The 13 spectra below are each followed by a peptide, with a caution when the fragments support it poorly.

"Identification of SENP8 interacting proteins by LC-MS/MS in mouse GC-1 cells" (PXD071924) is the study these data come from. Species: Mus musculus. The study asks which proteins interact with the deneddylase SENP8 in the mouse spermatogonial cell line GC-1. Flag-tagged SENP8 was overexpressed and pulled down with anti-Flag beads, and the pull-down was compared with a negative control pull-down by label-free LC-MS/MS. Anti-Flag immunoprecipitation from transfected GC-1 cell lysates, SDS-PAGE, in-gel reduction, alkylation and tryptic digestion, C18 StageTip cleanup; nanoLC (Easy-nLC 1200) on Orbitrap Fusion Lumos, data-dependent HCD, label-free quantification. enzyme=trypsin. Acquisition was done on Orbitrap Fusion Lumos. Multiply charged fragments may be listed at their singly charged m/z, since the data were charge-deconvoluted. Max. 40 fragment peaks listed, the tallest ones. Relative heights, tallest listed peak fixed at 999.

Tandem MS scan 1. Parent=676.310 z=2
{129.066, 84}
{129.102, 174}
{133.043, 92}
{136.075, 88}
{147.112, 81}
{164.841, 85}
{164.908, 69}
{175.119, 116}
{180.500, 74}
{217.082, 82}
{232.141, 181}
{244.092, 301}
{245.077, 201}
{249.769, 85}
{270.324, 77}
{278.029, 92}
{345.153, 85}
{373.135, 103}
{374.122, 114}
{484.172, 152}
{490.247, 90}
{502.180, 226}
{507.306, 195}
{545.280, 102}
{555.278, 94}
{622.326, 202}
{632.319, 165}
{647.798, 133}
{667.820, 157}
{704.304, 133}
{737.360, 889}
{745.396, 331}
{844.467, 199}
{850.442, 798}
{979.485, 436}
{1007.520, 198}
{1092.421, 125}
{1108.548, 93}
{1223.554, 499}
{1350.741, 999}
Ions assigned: {"y1": 175.119, "y2": 232.141, "y4": 507.306, "y5": 622.326, "y6": 737.360, "y7": 850.442, "y8": 979.485, "y8++": 490.247, "y10": 1223.554, "y11++": 647.798, "b2": 129.066, "b3": 244.092, "b4": 373.135, "b5": 502.180, "b5-H2O": 484.172, "int(DE-CO)": 217.082, "int(DE)": 245.077, "int(DEE)": 374.122}
Proposed sequence: GADEEIDDFKGR - 99%
Peptide ends: one end was not made by the enzyme

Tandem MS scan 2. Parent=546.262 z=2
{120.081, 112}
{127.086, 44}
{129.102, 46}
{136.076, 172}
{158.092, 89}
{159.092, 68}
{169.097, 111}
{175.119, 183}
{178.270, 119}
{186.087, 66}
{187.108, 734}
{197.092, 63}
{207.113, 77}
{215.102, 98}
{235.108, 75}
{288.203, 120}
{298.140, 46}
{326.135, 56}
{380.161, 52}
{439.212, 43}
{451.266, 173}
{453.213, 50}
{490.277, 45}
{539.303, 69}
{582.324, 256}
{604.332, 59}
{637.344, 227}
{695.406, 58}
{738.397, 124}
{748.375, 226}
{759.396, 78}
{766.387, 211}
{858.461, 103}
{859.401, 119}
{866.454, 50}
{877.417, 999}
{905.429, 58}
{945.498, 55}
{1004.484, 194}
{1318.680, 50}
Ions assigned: {"y1": 175.119, "y2": 288.203, "y3": 451.266, "y4": 637.344, "y5": 766.387, "y6": 877.417, "y6++": 439.212, "b2": 215.102, "b3": 326.135, "y1-NH3": 158.092, "y5-H2O": 748.375, "y6-H2O": 859.401, "b2-H2O": 197.092, "a2": 187.108, "a3": 298.140, "imm. Y": 136.076, "imm. W": 159.092}
Proposed sequence: DVE(-18.01)EWYIR - 85%

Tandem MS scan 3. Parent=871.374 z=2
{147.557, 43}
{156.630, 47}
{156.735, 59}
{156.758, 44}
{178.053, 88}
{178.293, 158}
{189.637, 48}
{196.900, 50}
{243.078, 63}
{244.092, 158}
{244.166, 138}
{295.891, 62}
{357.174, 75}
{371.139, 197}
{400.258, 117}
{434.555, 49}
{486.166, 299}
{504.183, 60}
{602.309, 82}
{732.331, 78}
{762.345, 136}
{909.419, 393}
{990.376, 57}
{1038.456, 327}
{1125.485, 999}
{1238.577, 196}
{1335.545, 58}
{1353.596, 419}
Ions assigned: {"y2": 244.166, "y3": 400.258, "y5": 602.309, "y6": 762.345, "y7": 909.419, "y8": 1038.456, "y9": 1125.485, "y10": 1238.577, "y11": 1353.596, "b4": 504.183, "y12-H2O++": 732.331, "b2-H2O": 243.078, "b3-H2O": 371.139, "b4-H2O": 486.166, "int(QD)": 244.092, "int(QDL)": 357.174}
Proposed sequence: EMQDLSEFC(+57.02)SDK(+27.99)PK - 90%

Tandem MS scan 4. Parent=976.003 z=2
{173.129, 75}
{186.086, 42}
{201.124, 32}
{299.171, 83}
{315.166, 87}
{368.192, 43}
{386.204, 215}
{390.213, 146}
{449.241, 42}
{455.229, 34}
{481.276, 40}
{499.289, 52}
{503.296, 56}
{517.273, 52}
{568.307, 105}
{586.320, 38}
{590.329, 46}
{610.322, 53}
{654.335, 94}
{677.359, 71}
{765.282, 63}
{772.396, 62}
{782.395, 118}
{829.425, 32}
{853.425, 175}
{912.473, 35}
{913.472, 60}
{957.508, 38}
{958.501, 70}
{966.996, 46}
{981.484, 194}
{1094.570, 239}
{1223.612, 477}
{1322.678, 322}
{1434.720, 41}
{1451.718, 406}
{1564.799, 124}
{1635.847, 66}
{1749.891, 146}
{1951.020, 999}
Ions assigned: {"y11++": 654.335, "y13": 1451.718, "y14": 1564.799, "y15": 1635.847, "b3": 315.166, "b4": 386.204, "b5": 499.289, "b6": 586.320, "y13-NH3": 1434.720, "y16-NH3++": 853.425, "b4-H2O": 368.192, "b5-H2O": 481.276, "b6-H2O": 568.307, "precursor-NH3++": 966.996}
Proposed sequence: NISALSGTSTKHSITNYR selected as M+1 - 90%

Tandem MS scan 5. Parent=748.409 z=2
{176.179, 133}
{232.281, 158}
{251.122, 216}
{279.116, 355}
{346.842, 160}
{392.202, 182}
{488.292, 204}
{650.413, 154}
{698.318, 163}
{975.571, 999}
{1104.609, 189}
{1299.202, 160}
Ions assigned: {"y5": 650.413, "y8": 975.571, "y8++": 488.292, "y9": 1104.609, "b2": 279.116, "b3": 392.202, "a2": 251.122}
Proposed sequence: MFLEPLDLPHKR - 90%
Peptide ends: one end was not made by the enzyme

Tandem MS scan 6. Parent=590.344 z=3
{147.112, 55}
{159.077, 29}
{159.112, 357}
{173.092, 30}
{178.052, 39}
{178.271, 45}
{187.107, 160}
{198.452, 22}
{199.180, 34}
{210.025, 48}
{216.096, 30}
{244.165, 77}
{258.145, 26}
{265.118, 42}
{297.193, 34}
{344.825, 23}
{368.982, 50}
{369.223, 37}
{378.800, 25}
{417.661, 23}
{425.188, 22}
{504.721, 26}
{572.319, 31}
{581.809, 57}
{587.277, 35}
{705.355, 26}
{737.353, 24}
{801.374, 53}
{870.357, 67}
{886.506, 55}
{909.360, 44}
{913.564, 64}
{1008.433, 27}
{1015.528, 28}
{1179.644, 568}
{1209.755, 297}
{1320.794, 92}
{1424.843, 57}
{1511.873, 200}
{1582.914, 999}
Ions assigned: {"y1": 147.112, "y8": 913.564, "y11": 1209.755, "y13": 1424.843, "y14": 1511.873, "y15": 1582.914, "b2": 187.107, "b3": 258.145, "y12-NH3": 1320.794, "a2": 159.112, "int(AS)": 159.077, "int(SQ)": 216.096, "int(PAK)": 297.193}
Proposed sequence: SVASSQPAKPTK(+27.99)VTLVK - 35%

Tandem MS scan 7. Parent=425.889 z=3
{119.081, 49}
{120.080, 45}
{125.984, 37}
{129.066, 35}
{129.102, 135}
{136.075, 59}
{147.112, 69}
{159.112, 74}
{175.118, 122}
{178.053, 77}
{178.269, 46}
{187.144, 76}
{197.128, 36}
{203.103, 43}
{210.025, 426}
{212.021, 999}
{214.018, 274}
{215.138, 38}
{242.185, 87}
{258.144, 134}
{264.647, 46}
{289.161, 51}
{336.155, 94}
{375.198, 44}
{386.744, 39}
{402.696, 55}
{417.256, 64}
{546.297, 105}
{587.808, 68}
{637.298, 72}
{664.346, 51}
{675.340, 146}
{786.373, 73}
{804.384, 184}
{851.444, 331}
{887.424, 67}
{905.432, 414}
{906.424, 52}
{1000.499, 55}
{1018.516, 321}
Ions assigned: {"y1": 175.118, "y2": 289.161, "y3": 417.256, "y4": 546.297, "y5": 675.340, "y6": 804.384, "y6++": 402.696, "y7": 905.432, "y8": 1018.516, "y9++": 587.808, "b2": 258.144, "y4-H2O++": 264.647, "y6-H2O": 786.373, "y7-H2O": 887.424, "y8-H2O": 1000.499}
Proposed sequence: TK(+27.99)LTEEEKNR - 90%

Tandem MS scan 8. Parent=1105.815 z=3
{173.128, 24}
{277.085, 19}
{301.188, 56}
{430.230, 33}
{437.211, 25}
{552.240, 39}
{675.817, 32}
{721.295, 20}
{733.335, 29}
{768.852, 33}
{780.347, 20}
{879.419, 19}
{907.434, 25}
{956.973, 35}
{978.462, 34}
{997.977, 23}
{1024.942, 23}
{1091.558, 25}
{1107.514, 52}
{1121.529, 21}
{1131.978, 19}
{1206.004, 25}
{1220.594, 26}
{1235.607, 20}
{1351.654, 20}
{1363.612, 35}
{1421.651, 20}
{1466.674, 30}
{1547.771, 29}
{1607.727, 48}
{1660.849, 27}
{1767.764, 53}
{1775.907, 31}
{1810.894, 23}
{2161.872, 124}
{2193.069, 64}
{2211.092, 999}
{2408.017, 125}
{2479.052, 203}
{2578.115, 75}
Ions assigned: {"y3": 301.188, "y4": 430.230, "y8": 907.434, "y9": 978.462, "y10": 1107.514, "y11": 1235.607, "y12++": 675.817, "y13++": 733.335, "y14++": 768.852, "y15": 1607.727, "y16": 1767.764, "y19": 2161.872, "y21": 2408.017, "y22": 2479.052, "y23": 2578.115, "b6-NH3": 721.295, "a2": 173.128}
Proposed sequence: TVM(+15.99)ENFVAFVDKC(+47.98)C(+57.02)AADDKEAC(+57.02)FAVEGPK - 80%

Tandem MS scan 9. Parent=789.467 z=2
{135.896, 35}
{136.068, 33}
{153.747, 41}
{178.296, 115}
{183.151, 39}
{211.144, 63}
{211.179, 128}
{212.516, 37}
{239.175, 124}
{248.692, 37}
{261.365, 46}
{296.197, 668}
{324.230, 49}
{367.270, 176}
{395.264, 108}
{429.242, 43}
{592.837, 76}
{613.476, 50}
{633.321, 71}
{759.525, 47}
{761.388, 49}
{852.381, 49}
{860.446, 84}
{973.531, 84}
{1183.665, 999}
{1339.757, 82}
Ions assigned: {"y6": 633.321, "y8": 860.446, "y9": 973.531, "y11": 1183.665, "y13": 1339.757, "b2": 239.175, "b3": 296.197, "b4": 395.264, "a2": 211.179, "a4": 367.270, "int(PI-CO)": 183.151, "int(PI)": 211.144, "int(PII)": 324.230}
Proposed sequence: (+26.02)-VLGVPIIVQASQAEK - 85%

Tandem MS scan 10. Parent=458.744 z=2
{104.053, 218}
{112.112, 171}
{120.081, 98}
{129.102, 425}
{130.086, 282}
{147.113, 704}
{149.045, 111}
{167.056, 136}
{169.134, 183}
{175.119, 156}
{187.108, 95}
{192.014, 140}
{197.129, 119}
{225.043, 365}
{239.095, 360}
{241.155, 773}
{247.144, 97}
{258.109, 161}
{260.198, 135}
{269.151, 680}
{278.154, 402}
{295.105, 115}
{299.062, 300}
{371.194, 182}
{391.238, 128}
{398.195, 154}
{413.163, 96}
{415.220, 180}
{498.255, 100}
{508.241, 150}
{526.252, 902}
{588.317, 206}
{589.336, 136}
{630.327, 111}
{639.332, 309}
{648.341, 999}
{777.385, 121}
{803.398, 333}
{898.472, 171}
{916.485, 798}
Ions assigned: {"y1": 147.113, "y2": 278.154, "y3": 391.238, "y5": 648.341, "y6": 777.385, "b2": 269.151, "b3": 398.195, "b4": 526.252, "b5": 639.332, "y1-H2O": 129.102, "y1-NH3": 130.086, "y5-H2O": 630.327, "b4-H2O": 508.241, "a1": 112.112, "a2": 241.155, "a4": 498.255, "precursor": 916.485, "int(EQ)": 258.109, "int(EQL)": 371.194, "imm. M": 104.053}
Proposed sequence: (+26.02)-LEEQLMK - 90%

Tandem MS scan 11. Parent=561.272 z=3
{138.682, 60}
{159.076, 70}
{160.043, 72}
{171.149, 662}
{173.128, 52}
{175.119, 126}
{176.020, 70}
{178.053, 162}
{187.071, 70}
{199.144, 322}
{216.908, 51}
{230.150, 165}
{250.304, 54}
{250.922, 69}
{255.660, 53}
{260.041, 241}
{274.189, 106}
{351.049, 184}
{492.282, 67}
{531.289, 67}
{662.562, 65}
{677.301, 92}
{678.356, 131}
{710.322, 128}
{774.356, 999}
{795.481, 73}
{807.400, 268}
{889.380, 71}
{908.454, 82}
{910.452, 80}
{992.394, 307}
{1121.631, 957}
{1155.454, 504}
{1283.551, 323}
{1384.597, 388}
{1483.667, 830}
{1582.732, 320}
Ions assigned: {"y1": 175.119, "y5": 677.301, "y6": 774.356, "y7": 889.380, "y8": 992.394, "y9": 1155.454, "y10": 1283.551, "y11": 1384.597, "y12": 1483.667, "y13": 1582.732, "b2": 199.144, "b8": 908.454, "a2": 171.149, "int(TK)": 230.150, "int(VTKY)": 492.282}
Proposed sequence: VVVTKYCDPDSYHR - 99%

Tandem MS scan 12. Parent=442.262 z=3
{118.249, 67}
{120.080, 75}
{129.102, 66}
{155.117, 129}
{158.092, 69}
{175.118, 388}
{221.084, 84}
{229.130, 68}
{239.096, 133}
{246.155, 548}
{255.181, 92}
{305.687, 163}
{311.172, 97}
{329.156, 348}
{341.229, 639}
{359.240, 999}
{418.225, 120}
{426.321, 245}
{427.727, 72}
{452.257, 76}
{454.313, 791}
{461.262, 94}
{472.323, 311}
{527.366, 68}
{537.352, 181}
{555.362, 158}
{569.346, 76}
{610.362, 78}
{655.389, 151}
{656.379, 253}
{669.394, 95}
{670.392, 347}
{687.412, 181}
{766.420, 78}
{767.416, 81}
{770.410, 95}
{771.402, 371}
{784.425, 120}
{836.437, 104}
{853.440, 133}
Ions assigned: {"y1": 175.118, "y2": 246.155, "y3": 359.240, "y4": 472.323, "y6": 655.389, "y7": 770.410, "b3": 341.229, "b4": 454.313, "b5": 555.362, "b6": 670.392, "b7": 784.425, "b8": 853.440, "y1-NH3": 158.092, "y2-NH3": 229.130, "y8-NH3++": 427.727, "b5-H2O": 537.352, "b7-H2O": 766.420, "b8-H2O++": 418.225, "a4": 426.321, "a5": 527.366}
Proposed sequence: RIALTDNS(-18.01)LIAR - 85%

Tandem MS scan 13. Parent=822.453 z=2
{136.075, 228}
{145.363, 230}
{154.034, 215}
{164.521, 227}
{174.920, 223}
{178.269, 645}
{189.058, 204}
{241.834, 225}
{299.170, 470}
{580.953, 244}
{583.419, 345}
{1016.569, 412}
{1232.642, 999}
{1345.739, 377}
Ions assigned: {"y5": 583.419, "y8": 1016.569, "y10": 1232.642, "y11": 1345.739, "b3": 299.170}
Proposed sequence: VAQLDTSQW(+31.99)PLLLK - 40%